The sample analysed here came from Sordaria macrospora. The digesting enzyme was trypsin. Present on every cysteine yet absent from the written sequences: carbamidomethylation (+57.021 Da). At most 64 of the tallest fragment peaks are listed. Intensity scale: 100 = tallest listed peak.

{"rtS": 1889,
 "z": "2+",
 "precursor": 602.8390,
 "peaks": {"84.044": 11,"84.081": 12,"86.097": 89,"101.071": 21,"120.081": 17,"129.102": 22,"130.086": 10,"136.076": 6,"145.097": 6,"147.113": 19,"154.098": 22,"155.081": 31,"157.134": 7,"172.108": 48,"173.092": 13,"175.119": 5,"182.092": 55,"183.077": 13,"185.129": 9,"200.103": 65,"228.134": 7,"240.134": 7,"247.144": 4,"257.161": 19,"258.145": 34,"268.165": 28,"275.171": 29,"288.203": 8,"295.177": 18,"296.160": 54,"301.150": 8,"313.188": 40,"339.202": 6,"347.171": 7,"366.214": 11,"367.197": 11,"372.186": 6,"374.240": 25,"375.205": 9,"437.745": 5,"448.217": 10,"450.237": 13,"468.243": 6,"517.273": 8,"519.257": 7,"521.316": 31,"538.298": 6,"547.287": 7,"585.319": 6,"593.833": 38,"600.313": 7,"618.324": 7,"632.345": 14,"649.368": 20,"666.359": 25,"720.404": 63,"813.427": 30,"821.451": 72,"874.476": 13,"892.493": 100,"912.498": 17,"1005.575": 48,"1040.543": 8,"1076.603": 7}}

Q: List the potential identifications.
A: {"QAIATAQFVQK": "99%"}

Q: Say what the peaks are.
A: y8 = 892.49, L/I immonium = 86.10, y7 = 821.45, b2 = 200.10, y6 = 720.40, b2-H2O = 182.09, b3-NH3 = 296.16, y9 = 1005.58, a2 = 172.11, b3 = 313.19, prec-H2O 2+ = 593.83, y2-NH3 = 258.15, AT-H2O internal = 155.08, b8-H2O = 813.43, y2 = 275.17, y3 = 374.24, b7-H2O = 666.36, y1-H2O = 129.10, a1 = 101.07, y5 = 649.37, y2-H2O = 257.16, y1 = 147.11, b3-H2O = 295.18, F immonium = 120.08, b9-H2O = 912.50, y5-NH3 = 632.35, b2-NH3 = 183.08, y8-H2O = 874.48, AT internal = 173.09, K-NH3 immonium = 84.08, b4-H2O = 366.21, b4-NH3 = 367.20, Q-NH3 immonium = 84.04, y1-NH3 = 130.09, TAQF internal = 448.22, AI internal = 185.13, QFV internal = 375.21, TAQ internal = 301.15, b10-H2O = 1040.54, VQ internal = 228.13, AQF internal = 347.17, AI-CO internal = 157.13, y10 = 1076.60, b5-NH3 = 468.24, AT-CO internal = 145.10, b6-H2O = 538.30, ATAQ internal = 372.19, y8-H2O 2+ = 437.75, FV internal = 247.14

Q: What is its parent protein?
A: LYR family protein (SMACR_08236, A0A8S8ZP55), residues 59 to 69.

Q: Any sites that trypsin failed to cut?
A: Zero missed sites.

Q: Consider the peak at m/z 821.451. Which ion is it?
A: Identity of m/z 821.451: y7 - the last 7 residues (TAQFVQK), charge 1+.